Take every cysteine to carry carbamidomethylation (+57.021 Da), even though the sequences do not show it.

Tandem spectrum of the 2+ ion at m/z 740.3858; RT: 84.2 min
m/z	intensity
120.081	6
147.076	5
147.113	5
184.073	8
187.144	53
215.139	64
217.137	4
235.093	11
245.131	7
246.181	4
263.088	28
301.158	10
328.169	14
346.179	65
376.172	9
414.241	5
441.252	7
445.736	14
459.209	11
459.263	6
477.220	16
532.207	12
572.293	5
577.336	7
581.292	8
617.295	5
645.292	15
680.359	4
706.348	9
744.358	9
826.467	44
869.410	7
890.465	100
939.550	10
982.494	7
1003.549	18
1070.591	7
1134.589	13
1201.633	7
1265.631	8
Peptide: TLMMLPTDM(ox)AIVK, probability 99%
Error: +1.6 ppm; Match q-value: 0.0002; Source protein: Peroxidase (A0A0F7SN55); Organism: Phaffia rhodozyma; Neutral mass: 1478.757 Da; Stretches of unproven order: T1-L2, P6-D8, M9-I11
What each peak is: 890.47: y8 | 346.18: b3 | 215.14: b2 | 187.14: a2 | 826.47: y8-CH4SO | 263.09: int MM | 1003.55: y9 | 477.22: b4 | 645.29: int PTDM(ox)AI | 445.74: y8^2 | 328.17: b3-H2O | 1134.59: y10 | 532.21: int PTDM(ox)A | 459.21: b4-H2O | 235.09: int MM-CO | 939.55: y9-CH4SO | 376.17: int LMM | 1265.63: y11 | 245.13: int LM | 1070.59: y10-CH4SO | 1201.63: y11-CH4SO | 577.34: y5 | 572.29: b5-H2O | 147.11: y1 | 246.18: y2 | 217.14: int LM-CO

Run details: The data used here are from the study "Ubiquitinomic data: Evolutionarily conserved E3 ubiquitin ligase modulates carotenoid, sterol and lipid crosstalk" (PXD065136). Sample species: Phaffia rhodozyma. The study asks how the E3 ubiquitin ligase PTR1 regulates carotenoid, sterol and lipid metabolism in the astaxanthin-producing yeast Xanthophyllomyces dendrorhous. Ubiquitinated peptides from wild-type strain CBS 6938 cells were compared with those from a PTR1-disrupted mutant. Proteolysis was carried out with trypsin. The instrument in this experiment was Q Exactive HF-X; ions were fragmented by HCD.